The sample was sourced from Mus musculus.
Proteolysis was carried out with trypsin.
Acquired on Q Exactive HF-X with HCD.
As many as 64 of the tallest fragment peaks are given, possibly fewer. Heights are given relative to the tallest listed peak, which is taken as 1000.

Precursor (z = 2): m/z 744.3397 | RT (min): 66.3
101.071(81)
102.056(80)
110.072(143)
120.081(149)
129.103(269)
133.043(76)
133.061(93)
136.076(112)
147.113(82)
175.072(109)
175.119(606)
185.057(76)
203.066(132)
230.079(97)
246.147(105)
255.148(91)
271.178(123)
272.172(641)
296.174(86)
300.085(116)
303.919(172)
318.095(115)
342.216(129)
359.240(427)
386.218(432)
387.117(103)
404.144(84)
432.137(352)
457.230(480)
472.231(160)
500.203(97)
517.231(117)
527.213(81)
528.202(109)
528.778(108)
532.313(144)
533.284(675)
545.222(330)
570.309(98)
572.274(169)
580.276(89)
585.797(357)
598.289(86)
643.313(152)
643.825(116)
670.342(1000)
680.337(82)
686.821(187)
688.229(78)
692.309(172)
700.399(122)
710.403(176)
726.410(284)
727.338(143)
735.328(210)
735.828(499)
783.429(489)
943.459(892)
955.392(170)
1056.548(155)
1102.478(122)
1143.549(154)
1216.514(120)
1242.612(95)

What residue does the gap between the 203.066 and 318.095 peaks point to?
Delta = 115.029; match: asparagine (N) with deamidation (residue mass 115.027).

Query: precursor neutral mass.
Mass (neutral) 1486.665 Da, computed as (m/z − 1.00728) × 2.

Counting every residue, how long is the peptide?
It has 12 residues.

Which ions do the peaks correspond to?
{"y1 +R": 175.12, "y2 +P": 272.17, "y3 +N": 386.22, "y4 +F": 533.28, "y5 +H": 670.34, "y6 +L": 783.43, "y7 +C(cam)": 943.46, "y7++": 472.23, "y8 +L": 1056.55, "y8++": 528.78, "y9++ +N": 585.80, "y10++ +N(deam)": 643.31, "y11++ +S": 686.82, "b2 +DS": 203.07, "b3 +N(deam)": 318.10, "b4 +N": 432.14, "b5 +L": 545.22, "b8 +C(cam)LH": 955.39, "b9 +F": 1102.48, "b10 +N": 1216.51, "y2-NH3": 255.15, "b2-H2O": 185.06, "b3-H2O": 300.09, "b5-H2O": 527.21, "b5-NH3": 528.20, "b6-NH3": 688.23, "a2": 175.07, "a4": 404.14, "p-H2O++": 735.33, "p-NH3++": 735.83, "internal N(deam)N": 230.08, "imm H": 110.07, "imm F": 120.08, "imm C(cam)": 133.04}

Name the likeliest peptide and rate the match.
#1 DSN(deam)NLC(cam)LHFNPR - confident, 99%

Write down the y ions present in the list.
y1, y2, y3, y4, y5, y6, y7, y8, y9, y10 and y11.

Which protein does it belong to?
Galectin-1 (Lgals1, P16045), residues 38 to 49.

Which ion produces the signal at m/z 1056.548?
m/z 1056.548 is identified as y8, representing the last 8 residues (LCLHFNPR), charge 1+.